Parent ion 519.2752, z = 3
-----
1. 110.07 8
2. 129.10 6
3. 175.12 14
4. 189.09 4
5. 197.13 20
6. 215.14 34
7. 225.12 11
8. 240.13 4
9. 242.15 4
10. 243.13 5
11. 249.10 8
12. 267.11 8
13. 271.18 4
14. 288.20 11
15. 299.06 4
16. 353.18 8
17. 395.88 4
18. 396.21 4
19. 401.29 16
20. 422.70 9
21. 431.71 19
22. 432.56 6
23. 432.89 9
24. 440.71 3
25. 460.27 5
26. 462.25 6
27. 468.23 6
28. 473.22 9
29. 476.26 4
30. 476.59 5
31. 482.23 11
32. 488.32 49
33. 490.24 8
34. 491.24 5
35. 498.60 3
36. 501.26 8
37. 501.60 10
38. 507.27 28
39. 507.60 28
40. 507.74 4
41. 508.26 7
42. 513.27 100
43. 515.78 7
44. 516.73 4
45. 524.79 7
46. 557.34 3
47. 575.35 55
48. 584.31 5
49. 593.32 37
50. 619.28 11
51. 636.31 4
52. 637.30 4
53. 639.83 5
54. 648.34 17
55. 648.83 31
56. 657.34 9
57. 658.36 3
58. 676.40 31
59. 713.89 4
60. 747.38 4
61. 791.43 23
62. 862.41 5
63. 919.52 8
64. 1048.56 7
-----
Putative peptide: ELQHEKDTSSLLR
Probability: 99%
PTMs: none
Chemical formula: C65H110N20O24
Calculated monoisotopic mass: 1554.8002 Da
Error: +2.3 ppm
Taxon: Homo sapiens
Residues the ladder does not order: none
Interpreted peaks: 175.12 = y1 +R; 288.20 = y2 +L; 401.29 = y3 +L; 488.32 = y4 +S; 575.35 = y5 +S; 676.40 = y6 +T; 791.43 = y7 +D; 396.21 = y7^2; 919.52 = y8 +K; 1048.56 = y9 +E; 524.79 = y9^2; 593.32 = y10^2 +H; 395.88 = y10^3; 657.34 = y11^2 +Q; 713.89 = y12^2 +L; 476.26 = y12^3; 243.13 = b2 +EL; 637.30 = b5 +QHE; 440.71 = b7^2 +KD; 491.24 = b8^2 +T; 271.18 = y2-NH3; 557.34 = y5-H2O; 515.78 = y9-H2O^2; 584.31 = y10-H2O^2; 648.34 = y11-H2O^2; 648.83 = y11-NH3^2; 225.12 = b2-H2O; 353.18 = b3-H2O; 490.24 = b4-H2O; 619.28 = b5-H2O; 747.38 = b6-H2O; 862.41 = b7-H2O; 431.71 = b7-H2O^2; 482.23 = b8-H2O^2; 215.14 = a2; 513.27 = precursor-H2O^3; 189.09 = internal-TS; 242.15 = internal-LQ; 249.10 = internal-HE-H2O; 267.11 = internal-HE; 110.07 = immonium H; 476.59 = y12^3 isotope

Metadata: Sampled organism(s): Homo sapiens. Digestion enzyme: trypsin. MS2 fragmentation method: HCD.